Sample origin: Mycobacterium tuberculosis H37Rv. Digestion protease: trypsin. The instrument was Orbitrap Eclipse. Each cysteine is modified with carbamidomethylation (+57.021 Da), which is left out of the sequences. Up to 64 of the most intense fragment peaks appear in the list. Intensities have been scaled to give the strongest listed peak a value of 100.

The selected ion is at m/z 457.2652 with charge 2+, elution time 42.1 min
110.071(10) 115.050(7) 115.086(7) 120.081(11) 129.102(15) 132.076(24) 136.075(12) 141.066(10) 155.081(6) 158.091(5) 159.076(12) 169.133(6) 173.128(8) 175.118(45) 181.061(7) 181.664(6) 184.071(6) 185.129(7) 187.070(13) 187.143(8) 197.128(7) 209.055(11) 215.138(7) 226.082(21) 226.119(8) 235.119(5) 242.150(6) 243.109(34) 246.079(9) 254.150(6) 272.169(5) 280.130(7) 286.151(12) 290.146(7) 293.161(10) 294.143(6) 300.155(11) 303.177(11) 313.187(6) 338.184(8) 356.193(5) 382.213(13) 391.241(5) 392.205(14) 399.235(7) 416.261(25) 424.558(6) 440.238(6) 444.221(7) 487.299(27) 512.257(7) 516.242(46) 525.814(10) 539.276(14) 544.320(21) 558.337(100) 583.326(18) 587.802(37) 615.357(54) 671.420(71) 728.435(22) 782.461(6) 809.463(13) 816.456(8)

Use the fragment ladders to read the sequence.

The precursor ion at m/z 457.2652 carries charge 2+, so its neutral mass is 912.516 Da.

From the C-terminus, the y series, with water plus one proton (19.018) as its origin:
y1 175.118: +156.100 = R
y2 303.177: +128.059 = Q
y3 416.261: +113.084 = L/I
y4 487.299: +71.038 = A
y5 558.337: +71.038 = A
y6 671.420: +113.083 = L/I
Step from the final y ion to the whole peptide (MH+): 242.10 = possibly N + Q (order not shown)

Series: b; read from: N-terminus; start: a proton (1.007):
b2 243.109: +242.102 = possibly N + Q (order not shown)
b3 356.193: +113.084 = L/I

Result: {242.102}LAALQR, incomplete where a mass is shown. Read L as L or I.

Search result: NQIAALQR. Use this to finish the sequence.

Gap 242.102 -> NQ (242.102)
Peptide mass: 912.514 Da (calculated).

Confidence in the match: 99%
Marked peaks:
  175.12 y_1
  303.18 y_2
  416.26 y_3
  487.30 y_4
  558.34 y_5
  671.42 y_6
  243.11 b_2
  356.19 b_3
  158.09 y_1-NH3
  286.15 y_2-NH3
  399.24 y_3-NH3
  226.08 b_2-NH3
  338.18 b_3-H2O
  313.19 int(QIA)